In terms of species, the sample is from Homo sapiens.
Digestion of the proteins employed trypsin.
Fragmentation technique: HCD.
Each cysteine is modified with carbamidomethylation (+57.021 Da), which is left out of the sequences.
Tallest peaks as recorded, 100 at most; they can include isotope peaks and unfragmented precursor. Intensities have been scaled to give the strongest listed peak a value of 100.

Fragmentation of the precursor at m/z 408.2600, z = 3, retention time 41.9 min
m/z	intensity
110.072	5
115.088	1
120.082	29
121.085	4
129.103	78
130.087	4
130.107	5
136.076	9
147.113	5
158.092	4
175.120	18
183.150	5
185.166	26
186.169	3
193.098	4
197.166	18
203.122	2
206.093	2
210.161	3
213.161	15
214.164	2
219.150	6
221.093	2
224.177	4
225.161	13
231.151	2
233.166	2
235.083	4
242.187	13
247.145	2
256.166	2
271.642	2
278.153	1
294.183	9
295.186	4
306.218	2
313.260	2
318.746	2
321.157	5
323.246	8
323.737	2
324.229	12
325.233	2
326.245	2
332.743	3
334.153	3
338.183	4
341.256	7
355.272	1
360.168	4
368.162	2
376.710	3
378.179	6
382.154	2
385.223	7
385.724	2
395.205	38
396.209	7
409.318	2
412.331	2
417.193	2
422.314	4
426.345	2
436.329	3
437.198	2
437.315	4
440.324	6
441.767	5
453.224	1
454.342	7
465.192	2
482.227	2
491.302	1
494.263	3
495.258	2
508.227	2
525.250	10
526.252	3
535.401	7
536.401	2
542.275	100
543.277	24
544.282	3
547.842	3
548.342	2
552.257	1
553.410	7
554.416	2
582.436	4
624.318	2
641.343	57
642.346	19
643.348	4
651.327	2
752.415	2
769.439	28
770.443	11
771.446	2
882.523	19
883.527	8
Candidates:
  KLVLKVFGYR (near certain)
Modifications: none; Cleavages seen: 9 of 9; Protein match: 7-alpha-hydroxycholest-4-en-3-one 12-alpha-hydroxylase (CYP8B1, Q9UNU6); Location: 105-114
Marked peaks: 175.12 -> y1, 338.18 -> y2, 395.21 -> y3, 542.28 -> y4, 271.64 -> y4++, 641.34 -> y5, 769.44 -> y6, 385.22 -> y6++, 882.52 -> y7, 441.77 -> y7++, 491.30 -> y8++, 547.84 -> y9++, 242.19 -> b2, 341.26 -> b3, 454.34 -> b4, 582.44 -> b5, 158.09 -> y1-NH3, 321.16 -> y2-NH3, 378.18 -> y3-NH3, 525.25 -> y4-NH3, 624.32 -> y5-NH3, 752.42 -> y6-NH3, 376.71 -> y6-NH3++, 224.18 -> b2-H2O, 225.16 -> b2-NH3, 323.25 -> b3-H2O, 324.23 -> b3-NH3, 436.33 -> b4-H2O, 437.32 -> b4-NH3, 332.74 -> b6-NH3++, 313.26 -> a3, 426.35 -> a4, 185.17 -> int. LV-CO, 193.10 -> int. GY-CO, 213.16 -> int. LV, 219.15 -> int. VF-CO, 221.09 -> int. GY, 247.15 -> int. VF, 326.25 -> int. LVL, 368.16 -> int. FGY, 440.32 -> int. VLKV, 120.08 -> imm F, 136.08 -> imm Y, 121.09 -> imm F 13C, 186.17 -> int. LV-CO 13C, 214.16 -> int. LV 13C, 325.23 -> b3-NH3 13C, 385.72 -> y6++ 13C, 396.21 -> y3 13C, 526.25 -> y4-NH3 13C, 543.28 -> y4 13C, 544.28 -> y4 13C2, 548.34 -> y9++ 13C, 642.35 -> y5 13C, 643.35 -> y5 13C2, 770.44 -> y6 13C, 771.45 -> y6 13C2, 883.53 -> y7 13C